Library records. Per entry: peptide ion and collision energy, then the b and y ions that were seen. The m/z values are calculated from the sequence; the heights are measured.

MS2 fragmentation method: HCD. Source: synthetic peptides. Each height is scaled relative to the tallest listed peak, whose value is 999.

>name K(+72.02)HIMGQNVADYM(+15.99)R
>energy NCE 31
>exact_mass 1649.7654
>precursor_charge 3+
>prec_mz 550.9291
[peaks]
175.119: 235 = y1
243.112: 32 = y3(2+)
300.626: 16 = y4(2+)
320.168: 40 = b5(2+)
322.154: 51 = y2
338.182: 245 = b2
384.197: 248 = b6(2+)
385.679: 8 = y6(2+)
441.219: 151 = b7(2+)
442.700: 16 = y7(2+)
451.266: 362 = b3
485.218: 290 = y3
490.753: 158 = b8(2+)
582.307: 346 = b4
600.245: 405 = y4
639.328: 105 = b5
671.282: 999 = y5
767.387: 261 = b6
770.350: 77 = y6
881.430: 722 = b7
884.393: 40 = y7
980.498: 17 = b8

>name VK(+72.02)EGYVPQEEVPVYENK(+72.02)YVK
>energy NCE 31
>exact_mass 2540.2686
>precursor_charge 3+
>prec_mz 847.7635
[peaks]
147.113: 500 = y1
300.192: 190 = b2
362.205: 30 = y5(2+)
409.245: 73 = y3
423.224: 76 = b7(2+)
429.234: 139 = b3
486.256: 228 = b4
487.253: 84 = b8(2+)
551.774: 41 = b9(2+)
606.319: 544 = y9(2+)
609.361: 8 = y4
649.319: 161 = b5
714.356: 9 = b12(2+)
723.404: 91 = y5
748.388: 855 = b6
848.925: 49 = y13(2+)
852.446: 103 = y6
897.451: 96 = y14(2+)
973.499: 44 = b8
1015.509: 289 = y7
1028.517: 19 = y16(2+)
1102.542: 34 = b9
1114.578: 57 = y8
1211.631: 999 = y9
1231.584: 73 = b10
1310.699: 71 = y10

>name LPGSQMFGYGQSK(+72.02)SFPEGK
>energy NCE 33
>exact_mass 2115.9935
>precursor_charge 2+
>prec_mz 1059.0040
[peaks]
204.134: 311 = y2
430.230: 999 = y4
483.256: 163 = b5
951.478: 137 = y8
1136.558: 193 = y10
1166.530: 150 = b11
1356.643: 156 = y12
1503.711: 208 = y13
1634.752: 155 = y14

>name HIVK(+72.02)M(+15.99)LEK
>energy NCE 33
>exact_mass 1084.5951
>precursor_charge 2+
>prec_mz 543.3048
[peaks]
147.113: 486 = y1
251.150: 999 = b2
275.671: 238 = b4(2+)
276.155: 174 = y2
349.189: 340 = b5(2+)
350.219: 151 = b3
389.239: 110 = y3
536.275: 133 = y4
550.335: 189 = b4
697.370: 279 = b5
736.391: 204 = y5
810.454: 173 = b6
835.459: 954 = y6
939.497: 145 = b7
948.543: 388 = y7

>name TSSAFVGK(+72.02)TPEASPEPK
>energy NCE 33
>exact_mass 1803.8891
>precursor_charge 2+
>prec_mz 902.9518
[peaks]
147.113: 76 = y1
189.087: 56 = b2
244.166: 266 = y2
276.119: 27 = b3
347.156: 118 = b4
470.261: 294 = y4
494.225: 113 = b5
557.293: 187 = y5
593.293: 34 = b6
628.330: 139 = y6
854.425: 655 = y8
955.473: 369 = y9
1155.589: 165 = y10
1212.611: 999 = y11
1248.611: 38 = b12
1311.679: 367 = y12
1458.747: 106 = y13

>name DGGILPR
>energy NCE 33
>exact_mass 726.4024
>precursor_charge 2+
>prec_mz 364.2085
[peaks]
173.056: 304 = b2
175.119: 999 = y1
230.077: 218 = b3
272.172: 559 = y2
385.256: 741 = y3
498.340: 181 = y4
555.361: 204 = y5
612.383: 138 = y6

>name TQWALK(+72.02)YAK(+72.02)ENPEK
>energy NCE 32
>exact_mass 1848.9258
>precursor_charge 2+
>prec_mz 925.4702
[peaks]
147.113: 130 = y1
230.114: 999 = b2
276.155: 44 = y2
373.208: 396 = y3
416.193: 234 = b3
482.250: 9 = b7(2+)
487.230: 551 = b4
600.314: 105 = b5
616.294: 231 = y5
625.817: 9 = y9(2+)
682.348: 92 = b10(2+)
682.359: 92 = y10(2+)
739.370: 15 = b11(2+)
800.430: 60 = b6
810.917: 10 = y12(2+)
816.410: 180 = y6
852.417: 34 = b13(2+)
887.447: 417 = y7
963.493: 27 = b7
1034.531: 48 = b8
1050.510: 493 = y8
1250.626: 266 = y9
1363.689: 194 = b10
1363.710: 194 = y10
1434.747: 154 = y11
1477.732: 2 = b11
1620.827: 58 = y12
1748.885: 3 = y13

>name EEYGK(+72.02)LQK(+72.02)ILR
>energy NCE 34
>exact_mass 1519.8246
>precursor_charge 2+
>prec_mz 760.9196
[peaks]
175.119: 458 = y1
259.092: 304 = b2
288.203: 262 = y2
401.287: 226 = y3
422.156: 37 = b3
521.835: 35 = y7(2+)
601.403: 314 = y4
729.462: 645 = y5
842.546: 999 = y6
1042.662: 194 = y7
1099.683: 688 = y8
1262.747: 330 = y9

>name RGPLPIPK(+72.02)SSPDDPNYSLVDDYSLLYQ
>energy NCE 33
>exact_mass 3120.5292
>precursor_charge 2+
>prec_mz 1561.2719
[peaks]
147.076: 246 = y1
310.140: 636 = y2
424.267: 646 = b4
634.404: 999 = b6
903.955: 365 = b16(2+)
931.572: 399 = b8
1105.636: 599 = b10
1432.743: 895 = b13